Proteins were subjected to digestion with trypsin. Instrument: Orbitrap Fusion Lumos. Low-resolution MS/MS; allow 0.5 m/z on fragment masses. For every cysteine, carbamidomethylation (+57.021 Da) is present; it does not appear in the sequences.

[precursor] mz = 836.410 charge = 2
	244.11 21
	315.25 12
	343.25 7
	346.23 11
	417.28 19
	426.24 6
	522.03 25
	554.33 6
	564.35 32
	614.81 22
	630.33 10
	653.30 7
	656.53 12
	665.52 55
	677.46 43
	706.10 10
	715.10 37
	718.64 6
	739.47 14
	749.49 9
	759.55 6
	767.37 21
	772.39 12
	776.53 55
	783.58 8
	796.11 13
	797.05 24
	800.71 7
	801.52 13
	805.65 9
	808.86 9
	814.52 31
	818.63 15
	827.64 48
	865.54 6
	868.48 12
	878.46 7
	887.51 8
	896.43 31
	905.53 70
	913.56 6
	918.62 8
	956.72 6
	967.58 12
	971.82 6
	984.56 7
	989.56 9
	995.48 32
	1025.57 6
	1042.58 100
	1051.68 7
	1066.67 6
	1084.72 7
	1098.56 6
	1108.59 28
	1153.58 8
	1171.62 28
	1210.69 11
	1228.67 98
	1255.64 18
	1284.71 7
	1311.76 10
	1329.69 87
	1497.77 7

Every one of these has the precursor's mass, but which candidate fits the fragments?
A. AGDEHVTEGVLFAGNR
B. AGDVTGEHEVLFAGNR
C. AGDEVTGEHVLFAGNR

The answer is AGDVTGEHEVLFAGNR, option B. b and y ions matched: 16 for A, 27 for B and 21 for C.

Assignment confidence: 99%
Labelled peaks: 346.23 y3 +GNR, 417.28 y4 +A, 564.35 y5 +F, 677.46 y6 +L, 776.53 y7 +V, 905.53 y8 +E, 1042.58 y9 +H, 522.03 y9++, 1171.62 y10 +E, 1228.67 y11 +G, 614.81 y11++, 1329.69 y12 +T, 665.52 y12++, 715.10 y13++ +V, 772.39 y14++ +D, 244.11 b3 +AGD, 343.25 b4 +V, 630.33 b7 +TGE, 767.37 b8 +H, 896.43 b9 +E, 995.48 b10 +V, 1108.59 b11 +L, 1255.64 b12 +F, 1497.77 b15 +AGN, 759.55 y7-NH3, 887.51 y8-H2O, 1025.57 y9-NH3, 1153.58 y10-H2O, 1210.69 y11-H2O, 1311.76 y12-H2O, 656.53 y12-H2O++, 706.10 y13-H2O++, 426.24 b5-H2O, 878.46 b9-H2O, 315.25 a4, 749.49 b15++ or b8-H2O, 827.64 precursor-H2O++